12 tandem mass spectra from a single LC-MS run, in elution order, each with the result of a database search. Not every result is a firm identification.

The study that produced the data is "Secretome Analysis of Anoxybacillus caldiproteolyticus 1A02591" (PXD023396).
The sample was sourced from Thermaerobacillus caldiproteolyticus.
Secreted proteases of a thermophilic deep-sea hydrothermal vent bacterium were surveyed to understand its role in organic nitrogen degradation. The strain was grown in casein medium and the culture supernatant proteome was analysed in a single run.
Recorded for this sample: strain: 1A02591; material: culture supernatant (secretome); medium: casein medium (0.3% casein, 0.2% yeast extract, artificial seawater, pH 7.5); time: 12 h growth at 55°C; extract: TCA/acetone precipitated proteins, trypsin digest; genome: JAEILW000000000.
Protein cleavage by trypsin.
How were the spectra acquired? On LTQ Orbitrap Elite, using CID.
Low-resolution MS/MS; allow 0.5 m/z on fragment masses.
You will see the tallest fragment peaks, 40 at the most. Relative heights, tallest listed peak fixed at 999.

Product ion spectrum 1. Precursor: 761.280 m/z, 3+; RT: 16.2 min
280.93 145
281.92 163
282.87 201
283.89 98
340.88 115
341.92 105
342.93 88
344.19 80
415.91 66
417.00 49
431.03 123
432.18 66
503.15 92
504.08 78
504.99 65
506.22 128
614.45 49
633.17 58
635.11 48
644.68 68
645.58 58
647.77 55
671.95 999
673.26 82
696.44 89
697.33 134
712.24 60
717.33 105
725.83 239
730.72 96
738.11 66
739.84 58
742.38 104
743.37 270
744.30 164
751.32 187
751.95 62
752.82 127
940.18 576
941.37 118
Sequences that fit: unassigned
Observed mass: 2280.818 Da

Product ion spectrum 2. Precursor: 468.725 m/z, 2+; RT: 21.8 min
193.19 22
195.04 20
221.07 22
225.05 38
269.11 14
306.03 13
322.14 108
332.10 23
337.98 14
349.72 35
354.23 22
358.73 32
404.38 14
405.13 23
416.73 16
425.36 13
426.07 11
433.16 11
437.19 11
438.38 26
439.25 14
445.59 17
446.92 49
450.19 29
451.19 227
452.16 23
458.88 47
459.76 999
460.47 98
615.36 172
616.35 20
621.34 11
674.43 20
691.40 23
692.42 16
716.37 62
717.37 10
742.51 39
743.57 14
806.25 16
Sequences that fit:
- GYTPADANK (40%)
Observed mass: 935.435 Da
Peak assignments: 193.19 -> a2, 221.07 -> b2, 322.14 -> b3, 332.10 -> y3, 358.73 -> y7++, 459.76 -> prec-H2O++, 460.47 -> prec-NH3++, 615.36 -> y6, 616.35 -> y6 M+1, 716.37 -> y7, 717.37 -> y7 M+1

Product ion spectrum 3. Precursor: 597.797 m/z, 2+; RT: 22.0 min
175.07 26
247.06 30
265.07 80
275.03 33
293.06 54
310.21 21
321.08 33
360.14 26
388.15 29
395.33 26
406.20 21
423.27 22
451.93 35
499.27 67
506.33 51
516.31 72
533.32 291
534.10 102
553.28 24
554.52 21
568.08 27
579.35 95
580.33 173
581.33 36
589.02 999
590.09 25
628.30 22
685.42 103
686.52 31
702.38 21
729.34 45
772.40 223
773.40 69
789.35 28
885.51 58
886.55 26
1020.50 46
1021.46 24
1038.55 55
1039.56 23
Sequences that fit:
- EYISGEANRR (95%)
Modifications: none | Formula: C49H79N17O18 | Observed mass: 1193.579 Da
Peak assignments: 175.07 -> y1, 265.07 -> a2, 275.03 -> b2-H2O, 293.06 -> b2, 388.15 -> b3-H2O, 395.33 -> y7++, 406.20 -> b3, 451.93 -> y8++, 499.27 -> y4-NH3, 516.31 -> y4, 533.32 -> y9++, 589.02 -> prec-H2O++, 628.30 -> y5-NH3, 685.42 -> y6-NH3, 686.52 -> y6-NH3 M+1, 702.38 -> y6, 772.40 -> y7-NH3, 773.40 -> y7-NH3 M+1, 789.35 -> y7, 885.51 -> y8-NH3, 886.55 -> y8-NH3 M+1, 1020.50 -> b9, 1021.46 -> b9 M+1

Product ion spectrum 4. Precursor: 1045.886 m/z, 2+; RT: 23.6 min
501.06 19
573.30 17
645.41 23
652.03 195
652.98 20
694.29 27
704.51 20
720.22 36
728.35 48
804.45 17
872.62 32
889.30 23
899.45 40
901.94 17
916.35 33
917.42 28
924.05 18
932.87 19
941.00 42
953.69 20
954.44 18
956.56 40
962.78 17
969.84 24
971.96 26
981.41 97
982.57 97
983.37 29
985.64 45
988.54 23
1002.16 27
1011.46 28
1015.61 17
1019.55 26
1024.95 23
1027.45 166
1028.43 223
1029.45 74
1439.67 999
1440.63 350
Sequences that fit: unknown
Observed mass: 2089.757 Da

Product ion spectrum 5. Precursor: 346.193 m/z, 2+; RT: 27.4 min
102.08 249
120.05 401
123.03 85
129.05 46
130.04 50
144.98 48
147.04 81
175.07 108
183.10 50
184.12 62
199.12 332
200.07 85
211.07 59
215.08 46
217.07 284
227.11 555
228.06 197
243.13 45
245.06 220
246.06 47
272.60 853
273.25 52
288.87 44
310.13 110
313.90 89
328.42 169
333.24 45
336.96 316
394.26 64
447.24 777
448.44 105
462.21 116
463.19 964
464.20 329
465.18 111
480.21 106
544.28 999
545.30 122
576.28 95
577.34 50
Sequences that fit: unknown
Observed mass: 690.371 Da

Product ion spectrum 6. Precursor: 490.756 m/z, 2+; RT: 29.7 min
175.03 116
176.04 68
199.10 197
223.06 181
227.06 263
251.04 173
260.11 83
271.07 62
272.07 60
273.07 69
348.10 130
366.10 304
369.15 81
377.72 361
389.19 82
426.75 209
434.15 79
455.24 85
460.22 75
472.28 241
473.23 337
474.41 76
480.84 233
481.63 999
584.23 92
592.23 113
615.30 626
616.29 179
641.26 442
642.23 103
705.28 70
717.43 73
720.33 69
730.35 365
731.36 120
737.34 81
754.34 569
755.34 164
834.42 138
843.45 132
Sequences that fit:
- HIDPEIEK (98%)
Modifications: none | Formula: C43H69N11O15 | Observed mass: 979.497 Da
Peak assignments: 223.06 -> a2, 251.04 -> b2, 260.11 -> y4++, 348.10 -> b3-H2O, 366.10 -> b3, 389.19 -> y3, 481.63 -> prec-H2O++, 592.23 -> b5, 615.30 -> y5, 616.29 -> y5 M+1, 705.28 -> b6, 730.35 -> y6, 731.36 -> y6 M+1, 834.42 -> b7, 843.45 -> y7

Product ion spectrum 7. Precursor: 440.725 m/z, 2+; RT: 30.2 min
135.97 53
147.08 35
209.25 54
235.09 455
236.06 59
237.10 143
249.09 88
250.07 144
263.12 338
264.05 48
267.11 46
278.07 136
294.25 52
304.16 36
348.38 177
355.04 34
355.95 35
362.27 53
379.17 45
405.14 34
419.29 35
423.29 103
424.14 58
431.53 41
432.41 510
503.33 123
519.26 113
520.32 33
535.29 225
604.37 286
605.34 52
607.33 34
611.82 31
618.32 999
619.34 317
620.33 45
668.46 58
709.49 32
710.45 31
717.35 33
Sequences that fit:
- VYVNEEK (80%)
Observed mass: 879.435 Da
Peak assignments: 147.08 -> y1, 235.09 -> a2, 263.12 -> b2, 362.27 -> b3, 405.14 -> y3, 519.26 -> y4, 520.32 -> y4 M+1, 605.34 -> b5, 618.32 -> y5, 619.34 -> y5 M+1, 717.35 -> b6-NH3

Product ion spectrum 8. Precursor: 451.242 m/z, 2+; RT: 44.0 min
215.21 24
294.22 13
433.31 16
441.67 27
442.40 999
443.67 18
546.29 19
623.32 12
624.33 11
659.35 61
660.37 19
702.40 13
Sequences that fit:
- EIIDHFK (70%)
Observed mass: 900.469 Da
Peak assignments: 215.21 -> a2, 294.22 -> y2, 442.40 -> prec-H2O++, 659.35 -> y5, 660.37 -> y5 M+1

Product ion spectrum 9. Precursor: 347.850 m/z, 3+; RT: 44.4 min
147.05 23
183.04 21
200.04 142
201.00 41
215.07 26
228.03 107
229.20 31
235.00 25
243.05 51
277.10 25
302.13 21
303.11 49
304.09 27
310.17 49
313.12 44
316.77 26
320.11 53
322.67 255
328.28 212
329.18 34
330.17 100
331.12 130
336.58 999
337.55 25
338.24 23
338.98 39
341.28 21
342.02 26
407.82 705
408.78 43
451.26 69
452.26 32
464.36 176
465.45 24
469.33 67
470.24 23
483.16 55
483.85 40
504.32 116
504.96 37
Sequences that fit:
- NLDFNKYK (50%)
Observed mass: 1040.528 Da
Peak assignments: 147.05 -> y1, 200.04 -> a2, 228.03 -> b2, 310.17 -> y2, 407.82 -> y6++, 464.36 -> y7++

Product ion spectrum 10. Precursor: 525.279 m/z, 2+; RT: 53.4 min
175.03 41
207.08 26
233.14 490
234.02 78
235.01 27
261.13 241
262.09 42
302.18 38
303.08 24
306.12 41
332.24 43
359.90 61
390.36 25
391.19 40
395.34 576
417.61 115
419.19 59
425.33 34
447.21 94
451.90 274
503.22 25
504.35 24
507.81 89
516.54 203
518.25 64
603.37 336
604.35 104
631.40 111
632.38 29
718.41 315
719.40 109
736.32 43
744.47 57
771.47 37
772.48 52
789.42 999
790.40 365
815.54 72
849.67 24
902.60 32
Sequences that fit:
- FLADWNKR (99%)
Modifications: none | Formula: C49H72N14O12 | Observed mass: 1048.543 Da
Peak assignments: 175.03 -> y1, 233.14 -> a2, 261.13 -> b2, 302.18 -> y4++, 332.24 -> b3, 359.90 -> y5++, 395.34 -> y6++, 447.21 -> b4, 451.90 -> y7++, 516.54 -> prec-H2O++, 603.37 -> y4, 604.35 -> y4 M+1, 718.41 -> y5, 719.40 -> y5 M+1, 771.47 -> y6-H2O, 772.48 -> y6-NH3, 789.42 -> y6, 790.40 -> y6 M+1, 902.60 -> y7

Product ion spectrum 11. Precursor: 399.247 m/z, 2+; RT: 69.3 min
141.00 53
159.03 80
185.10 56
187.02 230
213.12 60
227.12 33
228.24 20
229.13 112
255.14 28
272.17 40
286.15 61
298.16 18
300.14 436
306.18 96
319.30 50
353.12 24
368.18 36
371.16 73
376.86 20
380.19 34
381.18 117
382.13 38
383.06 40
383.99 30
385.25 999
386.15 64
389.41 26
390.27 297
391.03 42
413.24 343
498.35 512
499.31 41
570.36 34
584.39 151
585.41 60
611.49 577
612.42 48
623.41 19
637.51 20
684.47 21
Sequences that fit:
- GELLPIR (95%)
Modifications: none | Formula: C36H64N10O10 | Observed mass: 796.479 Da
Peak assignments: 159.03 -> a2, 187.02 -> b2, 272.17 -> a3, 300.14 -> b3, 306.18 -> y5++, 368.18 -> y3-NH3, 385.25 -> y3, 386.15 -> y3 M+1, 390.27 -> prec-H2O++, 413.24 -> b4, 498.35 -> y4, 499.31 -> y4 M+1, 611.49 -> y5, 612.42 -> y5 M+1, 623.41 -> b6

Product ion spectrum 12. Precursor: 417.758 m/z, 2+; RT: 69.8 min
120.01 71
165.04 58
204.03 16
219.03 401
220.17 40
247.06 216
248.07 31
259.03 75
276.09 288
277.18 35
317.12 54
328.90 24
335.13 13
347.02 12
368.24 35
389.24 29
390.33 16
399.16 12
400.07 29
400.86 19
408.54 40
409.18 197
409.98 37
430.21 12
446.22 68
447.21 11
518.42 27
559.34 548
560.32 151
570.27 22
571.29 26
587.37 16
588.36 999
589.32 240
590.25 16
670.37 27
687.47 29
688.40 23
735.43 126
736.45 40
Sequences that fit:
- VFGTLGIK (85%)
Modifications: none | Formula: C40H67N9O10 | Observed mass: 833.501 Da
Peak assignments: 120.01 -> immonium F, 219.03 -> a2, 247.06 -> b2, 276.09 -> a3, 317.12 -> y3, 368.24 -> y7++, 518.42 -> b5, 570.27 -> y6-H2O, 571.29 -> y6-NH3, 588.36 -> y6, 589.32 -> y6 M+1, 670.37 -> b7-H2O, 735.43 -> y7, 736.45 -> y7 M+1